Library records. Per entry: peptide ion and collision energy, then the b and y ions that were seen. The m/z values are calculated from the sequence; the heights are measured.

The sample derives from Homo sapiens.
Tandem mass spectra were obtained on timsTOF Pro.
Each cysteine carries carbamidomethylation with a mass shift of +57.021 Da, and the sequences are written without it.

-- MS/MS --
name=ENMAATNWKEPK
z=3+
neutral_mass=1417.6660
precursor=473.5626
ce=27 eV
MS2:
244.093 0.47 [b2]; 244.166 0.78 [y2]; 375.133 0.31 [b3]; 401.216 1.00 [y6++];
451.740 0.45 [y7++]; 487.259 0.69 [y8++]; 501.303 0.79 [y4]; 522.777 0.45 [y9++];
588.298 0.38 [y10++]; 618.255 0.57 [b6]; 687.382 0.65 [y5]; 801.425 0.62 [y6];
902.473 0.43 [y7]; 973.510 0.38 [y8]; 1044.547 0.21 [y9]

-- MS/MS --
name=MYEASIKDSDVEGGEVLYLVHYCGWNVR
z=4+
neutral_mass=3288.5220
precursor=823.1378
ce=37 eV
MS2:
295.111 1.00 [b2]; 424.154 0.57 [b3]; 477.716 0.65 [y7++]; 513.234 0.55 [b9++];
546.246 0.89 [y8++]; 570.747 0.46 [b10++]; 733.854 0.86 [y11++]; 790.396 0.47 [y12++];
791.362 0.58 [y6]; 823.402 0.73 [b7]; 839.930 0.18 [y13++]; 904.451 0.56 [y14++];
932.962 0.41 [y15++]; 954.425 0.32 [y7]; 961.473 0.25 [y16++]; 1025.994 0.21 [y17++];
1075.528 0.79 [y18++]; 1091.484 0.28 [y8]; 1176.557 0.58 [y20++]; 1190.552 0.43 [y9];
1239.556 0.27 [b11]

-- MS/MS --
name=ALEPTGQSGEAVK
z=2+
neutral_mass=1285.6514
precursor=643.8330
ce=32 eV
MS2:
314.171 0.60 [b3]; 503.282 0.54 [y5]; 590.314 0.46 [y6]; 775.394 1.00 [y8];
876.442 0.14 [y9]; 973.495 0.46 [y10]

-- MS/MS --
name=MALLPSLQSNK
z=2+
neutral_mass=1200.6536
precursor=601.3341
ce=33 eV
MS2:
316.169 0.70 [b3]; 348.188 1.00 [y3]; 676.362 0.39 [y6]; 773.415 0.97 [y7];
886.499 0.56 [y8]

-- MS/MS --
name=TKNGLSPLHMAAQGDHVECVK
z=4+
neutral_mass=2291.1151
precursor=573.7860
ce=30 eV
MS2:
474.767 0.86 [b9++]; 535.254 0.34 [y4]; 536.248 0.55 [y9++]; 601.330 0.65 [b6];
607.285 0.76 [y11++]; 634.323 0.86 [y5]; 672.805 0.71 [y12++]; 675.353 1.00 [b13++];
741.335 0.22 [y13++]; 771.382 0.27 [y6]; 797.877 0.79 [y14++]; 846.403 0.46 [y15++];
1071.489 0.07 [y9]

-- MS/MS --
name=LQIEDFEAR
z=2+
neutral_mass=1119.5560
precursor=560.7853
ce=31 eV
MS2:
246.156 0.80 [y2]; 522.267 0.61 [y4]; 637.294 0.62 [y5]; 766.337 0.24 [y6];
879.421 0.74 [y7]; 1007.479 1.00 [y8]

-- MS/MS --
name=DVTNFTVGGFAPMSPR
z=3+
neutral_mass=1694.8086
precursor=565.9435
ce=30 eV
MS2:
215.103 0.53 [b2]; 272.172 0.41 [y2]; 294.152 0.68 [y5++]; 316.150 0.34 [b3];
329.671 0.73 [y6++]; 359.204 0.76 [y3]; 430.193 0.51 [b4]; 460.226 0.36 [y9++];
490.244 0.46 [y4]; 577.262 0.44 [b5]; 587.297 1.00 [y5]; 658.334 0.45 [y6];
678.309 0.47 [b6]; 777.378 0.35 [b7]; 805.403 0.36 [y7]; 862.424 0.29 [y8];
891.421 0.33 [b9]; 919.445 0.57 [y9]; 1018.514 0.05 [y10]; 1119.562 0.36 [y11]